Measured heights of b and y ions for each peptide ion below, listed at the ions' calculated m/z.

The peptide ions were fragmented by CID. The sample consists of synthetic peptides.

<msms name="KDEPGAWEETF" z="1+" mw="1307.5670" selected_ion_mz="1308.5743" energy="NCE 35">
<ions>
<peak mz="470.225" intensity="10" ion="b4+"/>
<peak mz="527.246" intensity="10" ion="b5+"/>
<peak mz="598.283" intensity="90" ion="b6+"/>
<peak mz="711.298" intensity="20" ion="y5+"/>
<peak mz="784.362" intensity="210" ion="b7+"/>
<peak mz="913.405" intensity="250" ion="b8+"/>
<peak mz="936.410" intensity="1000" ion="y8+"/>
<peak mz="1042.448" intensity="370" ion="b9+"/>
<peak mz="1065.452" intensity="130" ion="y9+"/>
<peak mz="1143.495" intensity="370" ion="b10+"/>
<peak mz="1180.479" intensity="30" ion="y10+"/>
</ions>
</msms>

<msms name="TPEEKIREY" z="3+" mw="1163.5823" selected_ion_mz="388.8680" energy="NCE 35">
<ions>
<peak mz="199.108" intensity="20" ion="b2+"/>
<peak mz="290.658" intensity="20" ion="y4++"/>
<peak mz="328.150" intensity="30" ion="b3+"/>
<peak mz="349.690" intensity="10" ion="b6++"/>
<peak mz="354.706" intensity="20" ion="y5++"/>
<peak mz="419.227" intensity="80" ion="y6++"/>
<peak mz="467.225" intensity="30" ion="y3+"/>
<peak mz="483.748" intensity="110" ion="y7++"/>
<peak mz="492.261" intensity="40" ion="b8++"/>
<peak mz="532.275" intensity="1000" ion="y8++"/>
<peak mz="580.309" intensity="30" ion="y4+"/>
</ions>
</msms>

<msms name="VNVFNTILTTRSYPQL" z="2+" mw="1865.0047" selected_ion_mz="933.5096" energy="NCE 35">
<ions>
<peak mz="357.213" intensity="212" ion="y3+"/>
<peak mz="520.277" intensity="61" ion="y4+"/>
<peak mz="574.298" intensity="61" ion="b5+"/>
<peak mz="673.875" intensity="61" ion="b12++"/>
<peak mz="675.346" intensity="91" ion="b6+"/>
<peak mz="755.407" intensity="212" ion="b13++"/>
<peak mz="763.410" intensity="606" ion="y6+"/>
<peak mz="777.420" intensity="91" ion="y13++"/>
<peak mz="788.430" intensity="273" ion="b7+"/>
<peak mz="803.933" intensity="61" ion="b14++"/>
<peak mz="826.954" intensity="121" ion="y14++"/>
<peak mz="864.457" intensity="485" ion="y7+"/>
<peak mz="867.962" intensity="91" ion="b15++"/>
<peak mz="883.975" intensity="273" ion="y15++"/>
<peak mz="901.514" intensity="303" ion="b8+"/>
<peak mz="965.505" intensity="758" ion="y8+"/>
<peak mz="1002.562" intensity="121" ion="b9+"/>
<peak mz="1078.589" intensity="1000" ion="y9+"/>
<peak mz="1103.609" intensity="91" ion="b10+"/>
<peak mz="1191.673" intensity="273" ion="y10+"/>
<peak mz="1259.711" intensity="61" ion="b11+"/>
<peak mz="1292.721" intensity="121" ion="y11+"/>
<peak mz="1346.743" intensity="61" ion="b12+"/>
<peak mz="1406.764" intensity="91" ion="y12+"/>
<peak mz="1509.806" intensity="394" ion="b13+"/>
<peak mz="1553.832" intensity="30" ion="y13+"/>
</ions>
</msms>

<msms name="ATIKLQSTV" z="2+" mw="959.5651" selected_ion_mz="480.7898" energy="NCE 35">
<ions>
<peak mz="173.092" intensity="132" ion="b2+"/>
<peak mz="219.134" intensity="132" ion="y2+"/>
<peak mz="286.176" intensity="26" ion="b3+"/>
<peak mz="306.166" intensity="474" ion="y3+"/>
<peak mz="394.747" intensity="158" ion="y7++"/>
<peak mz="414.271" intensity="105" ion="b4+"/>
<peak mz="422.250" intensity="421" ion="b8++"/>
<peak mz="434.225" intensity="158" ion="y4+"/>
<peak mz="445.271" intensity="53" ion="y8++"/>
<peak mz="527.355" intensity="184" ion="b5+"/>
<peak mz="547.309" intensity="158" ion="y5+"/>
<peak mz="655.414" intensity="1000" ion="b6+"/>
<peak mz="675.404" intensity="316" ion="y6+"/>
<peak mz="742.446" intensity="184" ion="b7+"/>
<peak mz="788.488" intensity="500" ion="y7+"/>
<peak mz="843.493" intensity="395" ion="b8+"/>
</ions>
</msms>

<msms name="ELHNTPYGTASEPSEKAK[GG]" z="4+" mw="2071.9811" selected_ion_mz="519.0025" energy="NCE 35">
<ions>
<peak mz="261.156" intensity="30" ion="y1+"/>
<peak mz="298.145" intensity="10" ion="b5++"/>
<peak mz="330.501" intensity="10" ion="y8+++"/>
<peak mz="332.193" intensity="20" ion="y2+"/>
<peak mz="338.685" intensity="10" ion="y5++"/>
<peak mz="346.672" intensity="30" ion="b6++"/>
<peak mz="354.180" intensity="20" ion="y9+++"/>
<peak mz="380.193" intensity="10" ion="b3+"/>
<peak mz="387.211" intensity="1000" ion="y6++"/>
<peak mz="406.870" intensity="90" ion="y11+++"/>
<peak mz="428.203" intensity="210" ion="b7++"/>
<peak mz="451.733" intensity="20" ion="y7++"/>
<peak mz="456.714" intensity="50" ion="b8++"/>
<peak mz="460.288" intensity="50" ion="y3+"/>
<peak mz="461.225" intensity="20" ion="y12+++"/>
<peak mz="493.576" intensity="80" ion="y13+++"/>
<peak mz="494.236" intensity="70" ion="b4+"/>
<peak mz="507.238" intensity="120" ion="b9++"/>
<peak mz="530.767" intensity="130" ion="y9++"/>
<peak mz="542.757" intensity="150" ion="b10++"/>
<peak mz="581.291" intensity="110" ion="y10++"/>
<peak mz="586.273" intensity="40" ion="b11++"/>
<peak mz="589.330" intensity="70" ion="y4+"/>
<peak mz="595.283" intensity="60" ion="b5+"/>
<peak mz="604.951" intensity="30" ion="b17+++"/>
<peak mz="609.802" intensity="220" ion="y11++"/>
<peak mz="610.959" intensity="200" ion="y16+++"/>
<peak mz="650.794" intensity="70" ion="b12++"/>
<peak mz="676.362" intensity="40" ion="y5+"/>
<peak mz="691.333" intensity="50" ion="y12++"/>
<peak mz="692.336" intensity="30" ion="b6+"/>
<peak mz="699.320" intensity="10" ion="b13++"/>
<peak mz="739.860" intensity="20" ion="y13++"/>
<peak mz="773.415" intensity="140" ion="y6+"/>
<peak mz="855.400" intensity="50" ion="b7+"/>
<peak mz="912.421" intensity="20" ion="b8+"/>
</ions>
</msms>

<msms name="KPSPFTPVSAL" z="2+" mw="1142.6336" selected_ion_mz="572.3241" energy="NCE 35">
<ions>
<peak mz="203.139" intensity="130" ion="y2+"/>
<peak mz="226.155" intensity="76" ion="b2+"/>
<peak mz="290.171" intensity="185" ion="y3+"/>
<peak mz="313.187" intensity="120" ion="b3+"/>
<peak mz="378.208" intensity="11" ion="b7++"/>
<peak mz="427.742" intensity="22" ion="b8++"/>
<peak mz="471.258" intensity="141" ion="b9++"/>
<peak mz="486.292" intensity="935" ion="y5+"/>
<peak mz="506.777" intensity="1000" ion="b10++"/>
<peak mz="557.308" intensity="152" ion="b5+"/>
<peak mz="587.340" intensity="109" ion="y6+"/>
<peak mz="658.356" intensity="891" ion="b6+"/>
<peak mz="831.461" intensity="87" ion="y8+"/>
<peak mz="854.477" intensity="728" ion="b8+"/>
<peak mz="918.493" intensity="87" ion="y9+"/>
<peak mz="941.509" intensity="391" ion="b9+"/>
<peak mz="1012.546" intensity="315" ion="b10+"/>
</ions>
</msms>

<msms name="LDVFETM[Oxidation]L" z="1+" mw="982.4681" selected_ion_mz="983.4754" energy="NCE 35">
<ions>
<peak mz="380.185" intensity="230" ion="y3+"/>
<peak mz="475.255" intensity="50" ion="b4+"/>
<peak mz="509.228" intensity="80" ion="y4+"/>
<peak mz="604.298" intensity="160" ion="b5+"/>
<peak mz="656.296" intensity="340" ion="y5+"/>
<peak mz="705.345" intensity="400" ion="b6+"/>
<peak mz="755.364" intensity="200" ion="y6+"/>
<peak mz="852.381" intensity="1000" ion="b7+"/>
<peak mz="870.391" intensity="50" ion="y7+"/>
</ions>
</msms>

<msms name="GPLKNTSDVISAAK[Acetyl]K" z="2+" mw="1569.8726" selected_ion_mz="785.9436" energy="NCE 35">
<ions>
<peak mz="268.166" intensity="70" ion="b3+"/>
<peak mz="317.218" intensity="140" ion="y2+"/>
<peak mz="379.742" intensity="10" ion="y7++"/>
<peak mz="388.255" intensity="100" ion="y3+"/>
<peak mz="396.261" intensity="100" ion="b4+"/>
<peak mz="456.743" intensity="10" ion="b9++"/>
<peak mz="459.293" intensity="100" ion="y4+"/>
<peak mz="480.772" intensity="20" ion="y9++"/>
<peak mz="510.303" intensity="110" ion="b5+"/>
<peak mz="513.285" intensity="20" ion="b10++"/>
<peak mz="531.295" intensity="10" ion="y10++"/>
<peak mz="546.325" intensity="430" ion="y5+"/>
<peak mz="556.801" intensity="30" ion="b11++"/>
<peak mz="588.317" intensity="30" ion="y11++"/>
<peak mz="592.320" intensity="20" ion="b12++"/>
<peak mz="611.351" intensity="80" ion="b6+"/>
<peak mz="627.838" intensity="20" ion="b13++"/>
<peak mz="652.364" intensity="430" ion="y12++"/>
<peak mz="659.409" intensity="260" ion="y6+"/>
<peak mz="698.383" intensity="130" ion="b7+"/>
<peak mz="708.906" intensity="110" ion="y13++"/>
<peak mz="712.891" intensity="50" ion="b14++"/>
<peak mz="757.433" intensity="90" ion="y14++"/>
<peak mz="758.477" intensity="370" ion="y7+"/>
<peak mz="813.410" intensity="200" ion="b8+"/>
<peak mz="873.504" intensity="160" ion="y8+"/>
<peak mz="912.479" intensity="150" ion="b9+"/>
<peak mz="960.536" intensity="340" ion="y9+"/>
<peak mz="1025.563" intensity="350" ion="b10+"/>
<peak mz="1061.584" intensity="450" ion="y10+"/>
<peak mz="1112.595" intensity="100" ion="b11+"/>
<peak mz="1175.627" intensity="1000" ion="y11+"/>
<peak mz="1183.632" intensity="120" ion="b12+"/>
<peak mz="1254.669" intensity="220" ion="b13+"/>
<peak mz="1303.722" intensity="130" ion="y12+"/>
<peak mz="1416.806" intensity="40" ion="y13+"/>
<peak mz="1424.774" intensity="150" ion="b14+"/>
</ions>
</msms>

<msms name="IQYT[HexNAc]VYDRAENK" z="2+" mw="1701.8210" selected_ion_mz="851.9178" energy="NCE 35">
<ions>
<peak mz="261.156" intensity="210" ion="y2+"/>
<peak mz="390.198" intensity="10" ion="y3+"/>
<peak mz="405.213" intensity="70" ion="b3+"/>
<peak mz="461.235" intensity="60" ion="y4+"/>
<peak mz="497.751" intensity="40" ion="y8++"/>
<peak mz="617.337" intensity="1000" ion="y5+"/>
<peak mz="621.804" intensity="40" ion="b8++"/>
<peak mz="649.815" intensity="50" ion="y9++"/>
<peak mz="657.322" intensity="20" ion="b9++"/>
<peak mz="709.340" intensity="30" ion="b4+"/>
<peak mz="731.346" intensity="300" ion="y10++"/>
<peak mz="732.363" intensity="150" ion="y6+"/>
<peak mz="778.865" intensity="30" ion="b11++"/>
<peak mz="795.376" intensity="110" ion="y11++"/>
<peak mz="808.409" intensity="130" ion="b5+"/>
<peak mz="895.427" intensity="330" ion="y7+"/>
<peak mz="971.472" intensity="20" ion="b6+"/>
<peak mz="994.495" intensity="180" ion="y8+"/>
<peak mz="1086.499" intensity="50" ion="b7+"/>
<peak mz="1242.600" intensity="40" ion="b8+"/>
<peak mz="1298.622" intensity="40" ion="y9+"/>
<peak mz="1313.637" intensity="50" ion="b9+"/>
<peak mz="1442.680" intensity="350" ion="b10+"/>
<peak mz="1461.686" intensity="130" ion="y10+"/>
<peak mz="1556.723" intensity="140" ion="b11+"/>
</ions>
</msms>

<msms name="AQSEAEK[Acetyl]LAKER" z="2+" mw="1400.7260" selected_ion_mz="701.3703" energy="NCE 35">
<ions>
<peak mz="200.103" intensity="20" ion="b2+"/>
<peak mz="287.135" intensity="100" ion="b3+"/>
<peak mz="304.162" intensity="360" ion="y2+"/>
<peak mz="393.685" intensity="30" ion="b7++"/>
<peak mz="416.178" intensity="40" ion="b4+"/>
<peak mz="432.257" intensity="600" ion="y3+"/>
<peak mz="450.227" intensity="10" ion="b8++"/>
<peak mz="458.267" intensity="70" ion="y7++"/>
<peak mz="485.746" intensity="120" ion="b9++"/>
<peak mz="487.215" intensity="130" ion="b5+"/>
<peak mz="493.785" intensity="250" ion="y8++"/>
<peak mz="503.294" intensity="1000" ion="y4+"/>
<peak mz="549.793" intensity="120" ion="b10++"/>
<peak mz="558.306" intensity="260" ion="y9++"/>
<peak mz="601.822" intensity="950" ion="y10++"/>
<peak mz="614.314" intensity="50" ion="b11++"/>
<peak mz="616.378" intensity="860" ion="y5+"/>
<peak mz="665.852" intensity="420" ion="y11++"/>
<peak mz="786.483" intensity="830" ion="y6+"/>
<peak mz="899.447" intensity="190" ion="b8+"/>
<peak mz="915.526" intensity="630" ion="y7+"/>
<peak mz="970.484" intensity="170" ion="b9+"/>
<peak mz="986.563" intensity="810" ion="y8+"/>
<peak mz="1098.579" intensity="90" ion="b10+"/>
<peak mz="1115.605" intensity="240" ion="y9+"/>
<peak mz="1202.638" intensity="980" ion="y10+"/>
<peak mz="1227.622" intensity="250" ion="b11+"/>
</ions>
</msms>

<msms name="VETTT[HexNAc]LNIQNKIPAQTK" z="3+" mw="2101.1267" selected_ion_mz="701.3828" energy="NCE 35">
<ions>
<peak mz="229.118" intensity="90" ion="b2+"/>
<peak mz="272.658" intensity="10" ion="y5++"/>
<peak mz="330.166" intensity="20" ion="b3+"/>
<peak mz="450.269" intensity="10" ion="y8++"/>
<peak mz="514.298" intensity="30" ion="y9++"/>
<peak mz="544.309" intensity="370" ion="y5+"/>
<peak mz="570.840" intensity="30" ion="y10++"/>
<peak mz="627.862" intensity="1000" ion="y11++"/>
<peak mz="657.393" intensity="30" ion="y6+"/>
<peak mz="684.404" intensity="160" ion="y12++"/>
<peak mz="735.341" intensity="50" ion="b5+"/>
<peak mz="785.488" intensity="50" ion="y7+"/>
<peak mz="836.467" intensity="400" ion="y13++"/>
<peak mz="886.991" intensity="120" ion="y14++"/>
<peak mz="937.515" intensity="870" ion="y15++"/>
<peak mz="1002.036" intensity="30" ion="y16++"/>
<peak mz="1027.589" intensity="10" ion="y9+"/>
</ions>
</msms>

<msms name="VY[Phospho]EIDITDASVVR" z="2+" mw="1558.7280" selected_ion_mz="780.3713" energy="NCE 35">
<ions>
<peak mz="274.187" intensity="40" ion="y2+"/>
<peak mz="343.105" intensity="130" ion="b2+"/>
<peak mz="373.256" intensity="90" ion="y3+"/>
<peak mz="374.203" intensity="20" ion="y7++"/>
<peak mz="460.288" intensity="140" ion="y4+"/>
<peak mz="472.148" intensity="430" ion="b3+"/>
<peak mz="531.325" intensity="160" ion="y5+"/>
<peak mz="585.232" intensity="240" ion="b4+"/>
<peak mz="646.352" intensity="250" ion="y6+"/>
<peak mz="700.259" intensity="370" ion="b5+"/>
<peak mz="730.837" intensity="60" ion="y12++"/>
<peak mz="747.400" intensity="1000" ion="y7+"/>
<peak mz="813.343" intensity="310" ion="b6+"/>
<peak mz="860.484" intensity="270" ion="y8+"/>
<peak mz="914.391" intensity="90" ion="b7+"/>
<peak mz="975.511" intensity="660" ion="y9+"/>
<peak mz="1029.418" intensity="60" ion="b8+"/>
<peak mz="1088.595" intensity="240" ion="y10+"/>
<peak mz="1100.455" intensity="90" ion="b9+"/>
<peak mz="1187.487" intensity="40" ion="b10+"/>
<peak mz="1217.637" intensity="200" ion="y11+"/>
<peak mz="1286.555" intensity="20" ion="b11+"/>
<peak mz="1385.624" intensity="60" ion="b12+"/>
<peak mz="1460.667" intensity="10" ion="y12+"/>
</ions>
</msms>